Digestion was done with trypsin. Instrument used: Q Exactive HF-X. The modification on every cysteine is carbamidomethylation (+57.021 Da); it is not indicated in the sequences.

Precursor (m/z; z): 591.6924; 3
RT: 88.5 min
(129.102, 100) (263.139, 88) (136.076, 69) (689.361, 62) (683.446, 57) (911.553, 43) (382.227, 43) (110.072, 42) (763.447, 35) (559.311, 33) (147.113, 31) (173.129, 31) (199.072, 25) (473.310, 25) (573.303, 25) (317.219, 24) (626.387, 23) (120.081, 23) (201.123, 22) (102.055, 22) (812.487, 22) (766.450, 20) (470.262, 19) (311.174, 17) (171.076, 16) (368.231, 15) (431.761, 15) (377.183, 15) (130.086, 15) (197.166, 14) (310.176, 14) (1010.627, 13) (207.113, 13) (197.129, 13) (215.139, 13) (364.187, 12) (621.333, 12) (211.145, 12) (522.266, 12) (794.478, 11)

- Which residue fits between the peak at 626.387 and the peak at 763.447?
  Measured gap 137.060 versus residue mass 137.059: a match to histidine (H).

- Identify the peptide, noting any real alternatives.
  KIGLVDHVVEPIGVGIK, probability 0.99

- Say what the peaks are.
  102.06: imm. E, 110.07: imm. H, 129.10: y1-H2O, 130.09: y1-NH3, 147.11: y1, 317.22: y3, 382.23: b7++, 431.76: b8++, 473.31: y5, 626.39: b6, 683.45: y7, 763.45: b7, 766.45: y15++, 794.48: y8-H2O, 812.49: y8, 911.55: y9, 1010.63: y10